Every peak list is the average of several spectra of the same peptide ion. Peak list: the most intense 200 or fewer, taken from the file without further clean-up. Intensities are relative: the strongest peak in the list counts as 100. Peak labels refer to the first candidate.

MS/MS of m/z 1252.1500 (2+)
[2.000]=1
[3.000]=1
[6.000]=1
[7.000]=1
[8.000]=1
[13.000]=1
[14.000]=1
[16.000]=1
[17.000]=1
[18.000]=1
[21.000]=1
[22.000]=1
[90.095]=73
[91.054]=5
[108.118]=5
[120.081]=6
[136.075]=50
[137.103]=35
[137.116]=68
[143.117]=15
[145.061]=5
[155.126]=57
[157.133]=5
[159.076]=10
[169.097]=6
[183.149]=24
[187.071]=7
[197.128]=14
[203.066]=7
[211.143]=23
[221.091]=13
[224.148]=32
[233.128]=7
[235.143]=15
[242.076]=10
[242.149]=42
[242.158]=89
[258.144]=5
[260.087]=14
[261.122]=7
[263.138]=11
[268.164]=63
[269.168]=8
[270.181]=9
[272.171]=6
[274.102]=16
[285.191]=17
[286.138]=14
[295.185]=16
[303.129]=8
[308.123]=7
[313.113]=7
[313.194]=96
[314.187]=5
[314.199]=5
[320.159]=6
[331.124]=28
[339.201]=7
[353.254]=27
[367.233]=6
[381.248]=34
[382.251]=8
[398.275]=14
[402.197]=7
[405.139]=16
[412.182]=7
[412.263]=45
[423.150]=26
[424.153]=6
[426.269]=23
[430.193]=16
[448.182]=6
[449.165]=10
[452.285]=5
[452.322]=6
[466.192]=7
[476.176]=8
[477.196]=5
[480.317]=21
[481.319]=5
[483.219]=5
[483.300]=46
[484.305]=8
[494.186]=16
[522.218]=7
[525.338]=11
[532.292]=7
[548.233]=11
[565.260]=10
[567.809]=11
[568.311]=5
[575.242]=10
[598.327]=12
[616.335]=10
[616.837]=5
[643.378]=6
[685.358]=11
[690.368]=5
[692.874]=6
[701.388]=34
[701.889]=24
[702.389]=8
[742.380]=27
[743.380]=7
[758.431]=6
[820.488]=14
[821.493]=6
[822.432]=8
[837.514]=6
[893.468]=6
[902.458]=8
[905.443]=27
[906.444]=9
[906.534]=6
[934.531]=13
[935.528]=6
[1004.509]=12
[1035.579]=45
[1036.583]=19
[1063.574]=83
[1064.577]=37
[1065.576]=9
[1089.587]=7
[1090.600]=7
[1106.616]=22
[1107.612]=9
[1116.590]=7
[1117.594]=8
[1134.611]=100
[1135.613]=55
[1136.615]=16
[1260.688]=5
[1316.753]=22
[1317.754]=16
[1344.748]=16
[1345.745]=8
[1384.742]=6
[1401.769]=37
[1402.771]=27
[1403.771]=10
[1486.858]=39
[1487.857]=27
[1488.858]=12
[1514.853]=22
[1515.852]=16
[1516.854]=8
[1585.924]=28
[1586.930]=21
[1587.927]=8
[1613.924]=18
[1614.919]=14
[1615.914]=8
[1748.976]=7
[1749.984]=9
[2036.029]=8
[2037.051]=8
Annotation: 242.149 -> b3, 313.194 -> b4, 426.269 -> b5, 525.338 -> b6, 224.148 -> b3-H2O, 295.185 -> b4-H2O, 285.191 -> a4, 398.275 -> a5, 136.075 -> immonium Y, 314.199 -> b4 isotope
Suggested sequence: GALALVER[Deamidated]N[Deamidated]EAPLGIVYGSDAVASK[Deamidated]
Est. probability: 60%
Other possibilities: n/a

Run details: Sample: Escherichia coli. The spectra were recorded with HCD fragmentation.